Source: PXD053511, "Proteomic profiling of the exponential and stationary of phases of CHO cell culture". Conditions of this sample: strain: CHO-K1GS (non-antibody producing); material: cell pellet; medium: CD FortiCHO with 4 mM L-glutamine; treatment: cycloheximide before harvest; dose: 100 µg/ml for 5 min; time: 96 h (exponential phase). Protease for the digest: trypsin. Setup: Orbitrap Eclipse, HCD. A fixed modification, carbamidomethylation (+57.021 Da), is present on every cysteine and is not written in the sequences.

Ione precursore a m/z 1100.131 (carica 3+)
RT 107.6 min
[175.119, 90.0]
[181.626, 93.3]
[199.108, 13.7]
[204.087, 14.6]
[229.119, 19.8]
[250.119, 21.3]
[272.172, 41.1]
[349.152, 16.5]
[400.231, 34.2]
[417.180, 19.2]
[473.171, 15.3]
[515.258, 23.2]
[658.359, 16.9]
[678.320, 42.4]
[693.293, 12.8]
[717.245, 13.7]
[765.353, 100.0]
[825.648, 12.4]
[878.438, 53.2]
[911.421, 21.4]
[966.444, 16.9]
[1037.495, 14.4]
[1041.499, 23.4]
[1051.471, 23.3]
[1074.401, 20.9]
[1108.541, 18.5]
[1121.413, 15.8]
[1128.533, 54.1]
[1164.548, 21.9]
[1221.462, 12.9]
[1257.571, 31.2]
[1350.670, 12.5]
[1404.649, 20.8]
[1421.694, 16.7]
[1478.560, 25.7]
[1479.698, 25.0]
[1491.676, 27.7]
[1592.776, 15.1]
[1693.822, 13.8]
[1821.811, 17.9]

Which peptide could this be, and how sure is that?
VEEPDMEDEFEQPTMSFESYLSYDQPR
Probability: 0.99
Lower-ranked matches: none found

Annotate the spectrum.
175.119 y1; 199.108 int PT; 229.119 b2; 272.172 y2; 400.231 y3; 417.180 int PTMS; 473.171 int EPDM; 515.258 y4; 678.320 y5; 693.293 int PTMSFE; 717.245 int PDMEDE; 765.353 y6; 878.438 y7; 1041.499 y8; 1074.401 b9; 1128.533 y9; 1221.462 b10; 1257.571 y10; 1404.649 y11; 1478.560 b12; 1491.676 y12